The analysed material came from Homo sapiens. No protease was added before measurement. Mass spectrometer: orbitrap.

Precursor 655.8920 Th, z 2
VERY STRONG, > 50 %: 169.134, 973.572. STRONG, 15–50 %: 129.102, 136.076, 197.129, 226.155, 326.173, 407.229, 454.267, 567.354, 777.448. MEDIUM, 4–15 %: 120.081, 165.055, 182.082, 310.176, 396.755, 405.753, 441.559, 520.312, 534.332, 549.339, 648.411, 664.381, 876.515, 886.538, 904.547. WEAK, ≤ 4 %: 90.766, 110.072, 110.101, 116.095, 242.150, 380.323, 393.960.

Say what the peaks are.
182.082 = y1, 310.176 = y2, 407.229 = y3, 520.312 = y4, 648.411 = y5, 777.448 = y6, 876.515 = y7, 973.572 = y8, 534.332 = b5, 904.547 = b8, 886.538 = b8-H2O, 197.129 = a2, 226.155 = int PK, 326.173 = int PVE, 454.267 = int PVEK, 567.354 = int PVEKL, 136.076 = Imm-Y

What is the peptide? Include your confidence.
- (pyro)-QLLPVEKLPKY [high]